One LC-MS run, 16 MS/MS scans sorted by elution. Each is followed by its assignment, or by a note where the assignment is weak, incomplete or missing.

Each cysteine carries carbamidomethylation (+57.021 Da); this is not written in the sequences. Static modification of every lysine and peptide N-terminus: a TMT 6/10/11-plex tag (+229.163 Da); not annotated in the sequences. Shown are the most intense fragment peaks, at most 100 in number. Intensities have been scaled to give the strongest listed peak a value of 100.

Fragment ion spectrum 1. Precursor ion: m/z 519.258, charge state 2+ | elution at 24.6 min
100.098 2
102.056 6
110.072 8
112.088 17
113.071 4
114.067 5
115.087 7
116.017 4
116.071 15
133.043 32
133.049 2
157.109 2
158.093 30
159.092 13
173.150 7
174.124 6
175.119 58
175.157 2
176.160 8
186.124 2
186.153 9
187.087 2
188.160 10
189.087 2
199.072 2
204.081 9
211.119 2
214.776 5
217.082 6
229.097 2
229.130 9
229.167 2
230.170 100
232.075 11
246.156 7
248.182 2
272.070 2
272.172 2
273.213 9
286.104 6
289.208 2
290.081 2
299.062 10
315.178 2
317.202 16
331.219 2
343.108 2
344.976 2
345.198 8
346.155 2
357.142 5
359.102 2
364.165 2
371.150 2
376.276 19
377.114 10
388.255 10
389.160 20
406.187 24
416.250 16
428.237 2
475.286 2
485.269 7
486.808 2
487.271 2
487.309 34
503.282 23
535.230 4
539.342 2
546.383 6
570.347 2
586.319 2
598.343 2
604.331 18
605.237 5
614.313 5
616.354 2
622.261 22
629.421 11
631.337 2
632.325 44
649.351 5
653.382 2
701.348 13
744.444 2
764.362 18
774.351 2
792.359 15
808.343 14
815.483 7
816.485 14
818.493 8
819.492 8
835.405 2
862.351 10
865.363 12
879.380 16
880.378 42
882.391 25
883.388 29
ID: unassigned
Measured neutral mass: 1036.501 Da

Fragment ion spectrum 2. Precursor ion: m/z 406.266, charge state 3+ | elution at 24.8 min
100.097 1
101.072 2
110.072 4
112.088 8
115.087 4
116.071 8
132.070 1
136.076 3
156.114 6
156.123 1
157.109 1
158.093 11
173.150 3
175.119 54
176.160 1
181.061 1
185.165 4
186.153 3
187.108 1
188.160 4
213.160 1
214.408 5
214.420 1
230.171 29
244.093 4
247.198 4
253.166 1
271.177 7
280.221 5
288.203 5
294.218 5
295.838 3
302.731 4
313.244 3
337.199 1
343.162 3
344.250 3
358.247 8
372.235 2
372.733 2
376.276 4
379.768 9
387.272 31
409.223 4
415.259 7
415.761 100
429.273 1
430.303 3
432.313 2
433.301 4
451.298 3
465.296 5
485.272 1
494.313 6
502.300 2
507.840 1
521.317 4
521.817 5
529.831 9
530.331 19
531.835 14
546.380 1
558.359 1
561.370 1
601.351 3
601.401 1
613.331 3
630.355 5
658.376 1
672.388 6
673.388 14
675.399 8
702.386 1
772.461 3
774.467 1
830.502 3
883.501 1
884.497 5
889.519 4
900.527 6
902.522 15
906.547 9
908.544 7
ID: not identified
Measured neutral mass: 1215.776 Da

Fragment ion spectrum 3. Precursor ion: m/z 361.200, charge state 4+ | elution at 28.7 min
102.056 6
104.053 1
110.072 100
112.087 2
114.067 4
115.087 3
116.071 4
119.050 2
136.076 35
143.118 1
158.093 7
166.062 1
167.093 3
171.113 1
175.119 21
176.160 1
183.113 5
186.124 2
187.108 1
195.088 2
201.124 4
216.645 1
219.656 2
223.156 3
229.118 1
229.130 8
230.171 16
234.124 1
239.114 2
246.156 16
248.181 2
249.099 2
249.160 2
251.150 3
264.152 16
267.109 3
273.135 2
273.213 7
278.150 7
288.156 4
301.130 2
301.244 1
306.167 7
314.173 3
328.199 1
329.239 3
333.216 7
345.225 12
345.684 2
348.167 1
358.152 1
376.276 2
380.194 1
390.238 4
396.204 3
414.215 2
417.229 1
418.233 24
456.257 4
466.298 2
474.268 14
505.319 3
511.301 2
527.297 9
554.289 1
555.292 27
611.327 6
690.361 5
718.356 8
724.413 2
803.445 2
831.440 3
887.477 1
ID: not identified
Measured neutral mass: 1440.771 Da

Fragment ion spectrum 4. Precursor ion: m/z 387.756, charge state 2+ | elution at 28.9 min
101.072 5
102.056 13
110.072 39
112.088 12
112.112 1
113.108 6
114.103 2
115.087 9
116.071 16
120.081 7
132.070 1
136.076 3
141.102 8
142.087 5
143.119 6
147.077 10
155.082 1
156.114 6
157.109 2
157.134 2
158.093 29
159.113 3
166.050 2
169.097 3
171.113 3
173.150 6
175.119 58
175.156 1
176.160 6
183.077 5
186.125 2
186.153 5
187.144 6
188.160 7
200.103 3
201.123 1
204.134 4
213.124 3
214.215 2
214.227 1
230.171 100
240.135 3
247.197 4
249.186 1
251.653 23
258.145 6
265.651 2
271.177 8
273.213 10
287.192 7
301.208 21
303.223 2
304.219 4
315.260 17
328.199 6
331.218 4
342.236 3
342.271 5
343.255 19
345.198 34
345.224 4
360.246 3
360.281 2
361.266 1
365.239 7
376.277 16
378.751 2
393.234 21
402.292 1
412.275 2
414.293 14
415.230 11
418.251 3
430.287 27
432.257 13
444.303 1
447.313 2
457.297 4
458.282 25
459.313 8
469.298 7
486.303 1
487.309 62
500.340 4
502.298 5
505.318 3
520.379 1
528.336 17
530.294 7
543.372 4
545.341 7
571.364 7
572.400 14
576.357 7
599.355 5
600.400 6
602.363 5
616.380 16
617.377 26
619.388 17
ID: no peptide assigned
Measured neutral mass: 773.497 Da

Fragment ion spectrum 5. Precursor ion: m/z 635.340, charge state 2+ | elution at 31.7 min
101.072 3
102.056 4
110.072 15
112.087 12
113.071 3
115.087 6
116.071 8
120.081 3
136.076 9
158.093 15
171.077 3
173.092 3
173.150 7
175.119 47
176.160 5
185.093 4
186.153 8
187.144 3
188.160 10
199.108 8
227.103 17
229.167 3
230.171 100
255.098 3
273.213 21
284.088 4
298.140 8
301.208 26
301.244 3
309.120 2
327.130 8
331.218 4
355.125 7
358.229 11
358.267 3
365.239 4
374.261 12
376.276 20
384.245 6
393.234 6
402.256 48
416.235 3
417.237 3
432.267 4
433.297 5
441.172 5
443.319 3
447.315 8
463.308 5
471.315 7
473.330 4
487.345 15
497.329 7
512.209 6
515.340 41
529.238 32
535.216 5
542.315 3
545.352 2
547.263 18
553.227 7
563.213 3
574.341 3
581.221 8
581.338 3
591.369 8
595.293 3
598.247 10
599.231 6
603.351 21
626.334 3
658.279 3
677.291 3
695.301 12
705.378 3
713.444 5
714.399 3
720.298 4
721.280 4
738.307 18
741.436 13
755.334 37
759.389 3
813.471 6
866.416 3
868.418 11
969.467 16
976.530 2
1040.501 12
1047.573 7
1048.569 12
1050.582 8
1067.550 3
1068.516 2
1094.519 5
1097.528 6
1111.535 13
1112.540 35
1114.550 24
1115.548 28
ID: none found
Measured neutral mass: 1268.665 Da

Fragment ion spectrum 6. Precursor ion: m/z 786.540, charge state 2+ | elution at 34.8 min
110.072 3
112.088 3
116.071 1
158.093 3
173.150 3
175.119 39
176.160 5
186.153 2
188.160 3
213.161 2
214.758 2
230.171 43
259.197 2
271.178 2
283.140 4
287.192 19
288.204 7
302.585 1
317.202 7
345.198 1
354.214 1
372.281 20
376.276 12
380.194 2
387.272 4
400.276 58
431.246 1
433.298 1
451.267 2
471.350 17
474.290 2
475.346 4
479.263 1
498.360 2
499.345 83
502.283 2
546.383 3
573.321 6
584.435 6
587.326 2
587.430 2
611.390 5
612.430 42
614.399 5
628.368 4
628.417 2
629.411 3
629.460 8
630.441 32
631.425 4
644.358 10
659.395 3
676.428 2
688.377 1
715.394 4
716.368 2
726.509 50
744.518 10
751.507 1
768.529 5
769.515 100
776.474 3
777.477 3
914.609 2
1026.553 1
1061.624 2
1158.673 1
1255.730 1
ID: none found
Measured neutral mass: 1571.065 Da

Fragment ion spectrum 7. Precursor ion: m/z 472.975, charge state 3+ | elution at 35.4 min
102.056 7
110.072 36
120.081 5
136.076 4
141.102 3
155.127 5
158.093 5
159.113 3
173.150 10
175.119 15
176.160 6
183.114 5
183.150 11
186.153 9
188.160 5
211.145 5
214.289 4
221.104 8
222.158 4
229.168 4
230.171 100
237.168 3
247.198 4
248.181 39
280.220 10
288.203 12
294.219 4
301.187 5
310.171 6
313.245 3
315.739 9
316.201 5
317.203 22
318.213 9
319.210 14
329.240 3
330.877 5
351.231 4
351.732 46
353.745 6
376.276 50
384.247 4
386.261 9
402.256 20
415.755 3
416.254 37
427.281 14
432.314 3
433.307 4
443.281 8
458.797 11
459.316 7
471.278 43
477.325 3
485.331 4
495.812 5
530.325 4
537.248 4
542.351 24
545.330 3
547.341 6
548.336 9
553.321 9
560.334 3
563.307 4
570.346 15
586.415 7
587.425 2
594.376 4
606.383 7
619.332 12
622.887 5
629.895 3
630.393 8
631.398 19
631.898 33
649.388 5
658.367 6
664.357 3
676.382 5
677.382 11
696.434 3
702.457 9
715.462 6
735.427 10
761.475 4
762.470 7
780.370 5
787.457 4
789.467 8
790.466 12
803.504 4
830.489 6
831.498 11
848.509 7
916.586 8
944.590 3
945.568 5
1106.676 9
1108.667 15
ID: not identified
Measured neutral mass: 1415.903 Da

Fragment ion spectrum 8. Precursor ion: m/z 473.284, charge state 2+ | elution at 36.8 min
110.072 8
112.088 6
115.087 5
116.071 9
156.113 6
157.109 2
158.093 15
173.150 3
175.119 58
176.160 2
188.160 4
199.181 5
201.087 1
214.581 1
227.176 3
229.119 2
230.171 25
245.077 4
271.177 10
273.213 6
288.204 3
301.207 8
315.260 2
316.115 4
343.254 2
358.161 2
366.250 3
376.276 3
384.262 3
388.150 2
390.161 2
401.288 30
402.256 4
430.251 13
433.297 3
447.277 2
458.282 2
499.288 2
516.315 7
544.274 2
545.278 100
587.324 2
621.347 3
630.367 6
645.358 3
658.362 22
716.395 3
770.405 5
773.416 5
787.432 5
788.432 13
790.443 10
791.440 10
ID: no reliable match
Measured neutral mass: 944.553 Da

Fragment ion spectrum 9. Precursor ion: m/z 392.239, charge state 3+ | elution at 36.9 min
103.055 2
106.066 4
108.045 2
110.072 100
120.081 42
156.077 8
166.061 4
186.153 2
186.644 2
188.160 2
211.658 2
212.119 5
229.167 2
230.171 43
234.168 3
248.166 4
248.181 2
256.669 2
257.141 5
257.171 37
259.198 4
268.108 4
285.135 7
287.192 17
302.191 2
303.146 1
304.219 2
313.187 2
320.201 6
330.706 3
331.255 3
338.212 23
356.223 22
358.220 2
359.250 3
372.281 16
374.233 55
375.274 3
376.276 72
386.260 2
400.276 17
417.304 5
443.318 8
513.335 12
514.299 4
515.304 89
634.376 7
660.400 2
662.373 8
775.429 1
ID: no reliable match
Measured neutral mass: 1173.695 Da

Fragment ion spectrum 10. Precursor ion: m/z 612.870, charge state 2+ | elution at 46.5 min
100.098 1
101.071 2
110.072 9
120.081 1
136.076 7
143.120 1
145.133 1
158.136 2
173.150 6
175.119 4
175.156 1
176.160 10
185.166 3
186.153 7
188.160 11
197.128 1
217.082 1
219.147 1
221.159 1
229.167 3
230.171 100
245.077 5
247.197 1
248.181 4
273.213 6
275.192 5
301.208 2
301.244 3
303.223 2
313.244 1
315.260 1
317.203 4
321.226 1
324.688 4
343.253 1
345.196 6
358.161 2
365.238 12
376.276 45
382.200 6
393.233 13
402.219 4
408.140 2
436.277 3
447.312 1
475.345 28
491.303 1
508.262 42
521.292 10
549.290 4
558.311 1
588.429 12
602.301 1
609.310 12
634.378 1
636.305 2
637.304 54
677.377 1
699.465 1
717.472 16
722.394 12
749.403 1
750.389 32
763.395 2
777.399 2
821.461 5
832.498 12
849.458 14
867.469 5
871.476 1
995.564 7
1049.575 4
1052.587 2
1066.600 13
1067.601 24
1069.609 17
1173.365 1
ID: not identified
Measured neutral mass: 1223.725 Da

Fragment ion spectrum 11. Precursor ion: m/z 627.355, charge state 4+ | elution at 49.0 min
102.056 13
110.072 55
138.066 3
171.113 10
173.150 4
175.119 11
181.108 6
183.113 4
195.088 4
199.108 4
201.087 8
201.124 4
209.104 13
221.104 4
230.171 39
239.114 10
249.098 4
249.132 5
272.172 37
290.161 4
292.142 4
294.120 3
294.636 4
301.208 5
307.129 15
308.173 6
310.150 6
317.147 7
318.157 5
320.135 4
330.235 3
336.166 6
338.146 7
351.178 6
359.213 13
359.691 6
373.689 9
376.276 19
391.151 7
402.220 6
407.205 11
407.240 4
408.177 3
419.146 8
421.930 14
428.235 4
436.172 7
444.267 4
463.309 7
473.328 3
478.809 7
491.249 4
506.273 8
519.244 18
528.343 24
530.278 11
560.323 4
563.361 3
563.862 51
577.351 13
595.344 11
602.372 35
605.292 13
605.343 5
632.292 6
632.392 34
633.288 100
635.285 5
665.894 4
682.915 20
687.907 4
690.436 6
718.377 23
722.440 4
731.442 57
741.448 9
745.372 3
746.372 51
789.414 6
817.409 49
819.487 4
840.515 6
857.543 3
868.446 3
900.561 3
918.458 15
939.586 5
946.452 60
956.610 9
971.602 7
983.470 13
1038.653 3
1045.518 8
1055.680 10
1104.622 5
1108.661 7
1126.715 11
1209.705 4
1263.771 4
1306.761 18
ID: no confident match
Measured neutral mass: 2505.391 Da

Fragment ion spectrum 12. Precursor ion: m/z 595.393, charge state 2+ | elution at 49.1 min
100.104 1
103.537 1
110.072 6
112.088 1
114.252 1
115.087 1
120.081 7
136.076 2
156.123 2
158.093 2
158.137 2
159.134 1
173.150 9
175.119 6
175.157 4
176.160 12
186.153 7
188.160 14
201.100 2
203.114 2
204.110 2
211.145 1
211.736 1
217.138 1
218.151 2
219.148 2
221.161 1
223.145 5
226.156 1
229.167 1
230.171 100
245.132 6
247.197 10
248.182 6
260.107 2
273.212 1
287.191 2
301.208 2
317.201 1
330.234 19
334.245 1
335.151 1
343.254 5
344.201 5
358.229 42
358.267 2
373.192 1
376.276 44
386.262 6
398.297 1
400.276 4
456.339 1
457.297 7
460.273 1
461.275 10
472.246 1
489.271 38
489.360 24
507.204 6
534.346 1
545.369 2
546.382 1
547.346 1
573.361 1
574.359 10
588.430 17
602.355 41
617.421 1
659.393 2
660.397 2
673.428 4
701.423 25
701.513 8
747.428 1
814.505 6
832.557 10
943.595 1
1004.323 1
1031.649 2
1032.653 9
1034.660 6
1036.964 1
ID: no confident match
Measured neutral mass: 1188.771 Da

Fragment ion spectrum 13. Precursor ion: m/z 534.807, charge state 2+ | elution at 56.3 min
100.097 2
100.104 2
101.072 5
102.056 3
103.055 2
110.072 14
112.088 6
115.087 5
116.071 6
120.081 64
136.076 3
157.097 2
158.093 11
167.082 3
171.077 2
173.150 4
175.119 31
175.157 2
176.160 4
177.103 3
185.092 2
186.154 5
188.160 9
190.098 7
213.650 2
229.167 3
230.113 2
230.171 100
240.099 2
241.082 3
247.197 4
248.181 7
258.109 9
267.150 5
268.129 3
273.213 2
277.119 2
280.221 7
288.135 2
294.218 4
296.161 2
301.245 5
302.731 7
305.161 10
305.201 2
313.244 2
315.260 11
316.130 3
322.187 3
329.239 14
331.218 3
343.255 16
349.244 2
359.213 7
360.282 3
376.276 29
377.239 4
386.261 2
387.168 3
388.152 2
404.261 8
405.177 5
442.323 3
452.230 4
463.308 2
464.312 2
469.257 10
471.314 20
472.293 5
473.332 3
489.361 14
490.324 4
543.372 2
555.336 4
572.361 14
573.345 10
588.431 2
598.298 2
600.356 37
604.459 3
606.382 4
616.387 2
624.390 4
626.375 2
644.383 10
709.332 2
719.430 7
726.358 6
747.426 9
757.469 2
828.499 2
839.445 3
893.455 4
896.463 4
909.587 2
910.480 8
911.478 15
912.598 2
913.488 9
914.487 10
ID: no peptide assigned
Measured neutral mass: 1067.599 Da

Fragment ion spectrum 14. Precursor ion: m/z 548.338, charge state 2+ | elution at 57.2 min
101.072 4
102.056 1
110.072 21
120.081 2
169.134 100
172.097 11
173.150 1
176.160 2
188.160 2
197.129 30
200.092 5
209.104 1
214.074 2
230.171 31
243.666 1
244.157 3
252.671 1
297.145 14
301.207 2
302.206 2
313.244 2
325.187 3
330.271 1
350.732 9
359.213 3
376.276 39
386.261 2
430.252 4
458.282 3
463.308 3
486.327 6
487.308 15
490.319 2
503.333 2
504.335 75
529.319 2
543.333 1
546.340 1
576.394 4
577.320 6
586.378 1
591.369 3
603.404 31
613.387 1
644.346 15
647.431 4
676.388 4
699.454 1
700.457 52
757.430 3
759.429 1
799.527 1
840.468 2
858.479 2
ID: not identified
Measured neutral mass: 1094.661 Da
A peptide near this m/z would explain some peaks: EVADITHALSK [z=3] - y_1 376.276, b_2 458.282, y_2 463.308, b_3 529.319, y_3 576.394, b_4 644.346, y_4 647.431, b_5 757.430, b_6 858.479

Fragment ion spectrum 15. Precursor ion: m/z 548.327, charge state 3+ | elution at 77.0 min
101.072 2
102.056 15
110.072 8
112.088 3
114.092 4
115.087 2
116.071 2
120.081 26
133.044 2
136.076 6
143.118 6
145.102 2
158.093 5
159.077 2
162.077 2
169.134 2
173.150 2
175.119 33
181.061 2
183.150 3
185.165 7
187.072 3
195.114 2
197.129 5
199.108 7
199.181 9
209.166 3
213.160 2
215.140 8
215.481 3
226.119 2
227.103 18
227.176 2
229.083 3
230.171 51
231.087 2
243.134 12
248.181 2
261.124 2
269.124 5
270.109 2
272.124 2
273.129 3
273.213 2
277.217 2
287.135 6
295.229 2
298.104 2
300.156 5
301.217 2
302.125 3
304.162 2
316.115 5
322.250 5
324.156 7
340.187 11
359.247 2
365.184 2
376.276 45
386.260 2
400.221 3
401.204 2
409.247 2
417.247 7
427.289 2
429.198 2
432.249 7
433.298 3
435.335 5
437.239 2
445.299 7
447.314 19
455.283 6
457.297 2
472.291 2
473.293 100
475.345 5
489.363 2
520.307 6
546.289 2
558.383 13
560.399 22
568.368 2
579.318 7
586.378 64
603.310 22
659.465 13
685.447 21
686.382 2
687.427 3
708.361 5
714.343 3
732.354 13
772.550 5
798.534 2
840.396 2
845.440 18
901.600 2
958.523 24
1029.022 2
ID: not identified
Measured neutral mass: 1641.959 Da

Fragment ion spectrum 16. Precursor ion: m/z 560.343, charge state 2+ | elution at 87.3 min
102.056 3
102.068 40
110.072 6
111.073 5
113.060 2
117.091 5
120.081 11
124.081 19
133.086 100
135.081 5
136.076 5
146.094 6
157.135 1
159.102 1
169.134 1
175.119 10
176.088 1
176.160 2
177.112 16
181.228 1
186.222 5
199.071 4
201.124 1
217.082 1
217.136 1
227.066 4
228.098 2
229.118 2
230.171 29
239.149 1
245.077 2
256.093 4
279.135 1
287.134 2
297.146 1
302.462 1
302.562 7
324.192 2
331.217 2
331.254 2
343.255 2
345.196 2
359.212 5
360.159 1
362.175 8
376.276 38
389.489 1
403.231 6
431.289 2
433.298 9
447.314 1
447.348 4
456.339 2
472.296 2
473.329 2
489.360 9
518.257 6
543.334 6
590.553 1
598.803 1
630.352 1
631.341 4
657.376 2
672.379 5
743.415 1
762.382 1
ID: no peptide assigned
Measured neutral mass: 1118.671 Da

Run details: The sample derives from Mus musculus. Sample details: material: skeletal muscle. Proteins were subjected to digestion with trypsin. Spectra from Q Exactive HF.